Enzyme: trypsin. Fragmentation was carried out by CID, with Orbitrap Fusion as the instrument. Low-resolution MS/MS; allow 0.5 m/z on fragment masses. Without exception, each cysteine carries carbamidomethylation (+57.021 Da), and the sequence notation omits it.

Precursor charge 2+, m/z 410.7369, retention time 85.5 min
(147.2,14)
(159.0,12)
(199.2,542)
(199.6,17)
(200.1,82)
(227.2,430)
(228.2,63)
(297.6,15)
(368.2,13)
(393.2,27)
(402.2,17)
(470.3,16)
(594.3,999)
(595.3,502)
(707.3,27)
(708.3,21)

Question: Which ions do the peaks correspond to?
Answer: 594.3 y5 | 199.2 a2 | 595.3 y5 isotope | 227.2 b2 | 707.3 y6 | 470.3 b4 | 147.2 y1

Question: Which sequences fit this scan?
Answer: LIWGGFK
Assignment confidence: near certain
Other possibilities: none

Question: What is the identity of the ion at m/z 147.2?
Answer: Ion: y1. m/z: 147.2. Corresponds to the last residue (K), charge 1+.

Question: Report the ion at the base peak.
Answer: m/z: 594.3 | Ion: y5 | Description: the last 5 residues (WGGFK), charge 1+

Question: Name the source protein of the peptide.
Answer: glycerol-3-phosphate dehydrogenase (AB1Y20_021276, A0AB34JLL2), residues 121 to 127.

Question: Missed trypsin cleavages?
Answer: No missed cleavages.